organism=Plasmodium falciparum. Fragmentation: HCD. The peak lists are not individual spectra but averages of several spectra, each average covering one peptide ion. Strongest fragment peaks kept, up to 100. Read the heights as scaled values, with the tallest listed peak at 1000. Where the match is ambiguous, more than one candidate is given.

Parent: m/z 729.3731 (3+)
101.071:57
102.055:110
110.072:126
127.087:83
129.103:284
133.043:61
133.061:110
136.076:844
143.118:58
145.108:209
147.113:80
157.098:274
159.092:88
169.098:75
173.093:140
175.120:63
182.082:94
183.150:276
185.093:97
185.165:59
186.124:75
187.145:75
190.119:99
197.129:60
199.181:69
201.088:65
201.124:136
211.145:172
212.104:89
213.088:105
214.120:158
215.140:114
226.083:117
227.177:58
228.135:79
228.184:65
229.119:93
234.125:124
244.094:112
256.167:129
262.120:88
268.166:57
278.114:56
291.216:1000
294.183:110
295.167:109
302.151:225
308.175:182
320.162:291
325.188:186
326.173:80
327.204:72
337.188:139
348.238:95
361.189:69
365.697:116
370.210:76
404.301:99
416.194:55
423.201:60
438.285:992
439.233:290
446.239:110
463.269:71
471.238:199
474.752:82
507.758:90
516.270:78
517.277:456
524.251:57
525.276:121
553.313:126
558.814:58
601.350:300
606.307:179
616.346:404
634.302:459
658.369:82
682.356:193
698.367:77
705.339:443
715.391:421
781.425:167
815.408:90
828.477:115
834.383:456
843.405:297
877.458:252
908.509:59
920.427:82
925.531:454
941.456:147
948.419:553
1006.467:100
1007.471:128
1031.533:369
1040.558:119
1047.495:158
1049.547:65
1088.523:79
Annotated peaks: 291.216 -> y1 +K[+144.1021], 438.285 -> y2 +F, 601.350 -> y3 +Y, 715.391 -> y4 +N, 828.477 -> y5 +L, 925.531 -> y6 +P, 463.269 -> y6(2+), 1040.558 -> y7 +D, 308.175 -> b1 +[+144.1021]-Y, 471.238 -> b2 +Y, 634.302 -> b3 +Y, 705.339 -> b4 +A, 834.383 -> b5 +E, 948.419 -> b6 +N, 1047.495 -> b7 +V, 698.367 -> y4-NH3, 908.509 -> y6-NH3, 606.307 -> a3, 920.427 -> a6, 173.093 -> internal AE-CO, 183.150 -> internal PL-CO, 185.093 -> internal DP-CO, 186.124 -> internal NV-CO, 201.088 -> internal AE, 211.145 -> internal PL, 213.088 -> internal DP, 214.120 -> internal NV, 226.083 -> internal EN-H2O, 228.135 -> internal LN, 244.094 -> internal EN, 278.114 -> internal NY, 325.188 -> internal PLN, 326.173 -> internal DPL, 102.055 -> imm. E, 136.076 -> imm. Y, 145.108 -> cleaved tag
Assignment: [+144.1021]-YYYAENVVDPLNYFK[+144.1021], confident, 99%
PTMs: an iTRAQ 4-plex tag on the N-terminus and an iTRAQ 4-plex tag on K15
Chemical formula: C100[13C]6H148N20[15N]2O28
Explained intensity: 53%
Bond coverage: 14 of 14
Order taken from the database: none